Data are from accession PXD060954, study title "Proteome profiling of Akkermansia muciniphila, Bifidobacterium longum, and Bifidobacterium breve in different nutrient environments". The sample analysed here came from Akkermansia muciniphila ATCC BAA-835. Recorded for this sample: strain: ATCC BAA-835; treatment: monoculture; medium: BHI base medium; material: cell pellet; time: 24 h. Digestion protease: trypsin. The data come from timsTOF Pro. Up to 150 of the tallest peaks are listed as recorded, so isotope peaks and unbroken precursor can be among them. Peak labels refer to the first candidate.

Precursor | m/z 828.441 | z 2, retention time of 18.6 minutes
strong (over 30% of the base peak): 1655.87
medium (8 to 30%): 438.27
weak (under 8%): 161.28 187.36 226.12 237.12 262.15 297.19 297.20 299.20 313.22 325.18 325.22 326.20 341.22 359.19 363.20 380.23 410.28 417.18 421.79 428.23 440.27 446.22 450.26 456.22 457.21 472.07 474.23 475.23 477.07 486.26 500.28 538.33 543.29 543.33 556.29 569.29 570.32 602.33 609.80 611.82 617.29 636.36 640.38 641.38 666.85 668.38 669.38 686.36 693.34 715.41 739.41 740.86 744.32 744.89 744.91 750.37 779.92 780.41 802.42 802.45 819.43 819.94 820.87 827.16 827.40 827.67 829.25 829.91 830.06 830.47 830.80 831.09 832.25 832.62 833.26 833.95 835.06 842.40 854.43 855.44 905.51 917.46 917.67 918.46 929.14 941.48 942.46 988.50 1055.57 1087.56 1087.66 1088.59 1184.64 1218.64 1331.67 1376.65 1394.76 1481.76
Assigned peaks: y2 = 262.15; y4 = 474.23; y5 = 602.33; y6 = 715.41; y7 = 802.45; y8 = 917.46; y9 = 988.50; y10 = 1087.56; y15++ = 779.92; b3 = 226.12; b4 = 325.18; b5 = 438.27; b7 = 668.38; b8 = 739.41; b10 = 941.48; b15 = 1481.76; y4-H2O = 456.22; y4-NH3 = 457.21; a4 = 297.19; a5 = 410.28; parent-H2O++ = 819.43; parent-NH3++ = 819.94; parent = 1655.87; AGVI internal = 341.22; MVAD internal = 417.18; y4 M+1 = 475.23
Proposed peptide: PAGVIMVADSLKPDSR (99%)
Modified residues: none | Molecular formula: C71H122N20O23S | Share of listed intensity explained: 75% | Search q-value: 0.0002 | Protein's organism: Akkermansia muciniphila | Peptide ends: one end was not made by the enzyme | Order not shown by the fragments: A2-G3, P13-D14